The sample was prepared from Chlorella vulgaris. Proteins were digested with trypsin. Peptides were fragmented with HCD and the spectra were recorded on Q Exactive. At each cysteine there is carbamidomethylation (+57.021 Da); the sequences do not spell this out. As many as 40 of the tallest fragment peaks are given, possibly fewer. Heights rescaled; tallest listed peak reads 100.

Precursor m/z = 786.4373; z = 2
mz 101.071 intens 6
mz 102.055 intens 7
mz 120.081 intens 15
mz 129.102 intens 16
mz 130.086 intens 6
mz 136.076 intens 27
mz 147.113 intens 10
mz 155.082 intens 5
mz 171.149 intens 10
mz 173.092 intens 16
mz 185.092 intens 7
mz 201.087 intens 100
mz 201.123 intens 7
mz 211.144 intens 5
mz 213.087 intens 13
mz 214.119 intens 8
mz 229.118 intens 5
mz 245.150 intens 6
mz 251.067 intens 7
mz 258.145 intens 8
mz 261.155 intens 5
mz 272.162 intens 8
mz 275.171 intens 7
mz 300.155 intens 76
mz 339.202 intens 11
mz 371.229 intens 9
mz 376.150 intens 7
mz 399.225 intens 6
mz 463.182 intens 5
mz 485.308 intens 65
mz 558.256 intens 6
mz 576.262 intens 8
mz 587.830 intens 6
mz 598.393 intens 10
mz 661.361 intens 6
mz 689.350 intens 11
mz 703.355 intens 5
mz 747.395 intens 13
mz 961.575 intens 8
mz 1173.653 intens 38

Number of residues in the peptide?
Length: 14 residues.

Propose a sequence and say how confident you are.
AEVVPDYSLLPLQK
Est. probability: 99%

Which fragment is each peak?
201.087,b2+
300.155,b3+
485.308,y4+
1173.653,y10+
136.076,immonium Y
129.102,y1-H2O+
173.092,a2+
213.087,int PD
339.202,int PLQ
689.350,int PDYSLL
147.113,y1+
598.393,y5+
371.229,y3-NH3+
272.162,a3+
576.262,int PDYSL
258.145,y2-NH3+
961.575,y8+
275.171,y2+
185.092,int PD-CO
376.150,int PDY
102.055,immonium E
201.123,int SL
399.225,b4+
130.086,y1-NH3+
101.071,immonium Q
229.118,int EV
463.182,int PDYS
211.144,int LP

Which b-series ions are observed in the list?
b2, b3 and b4.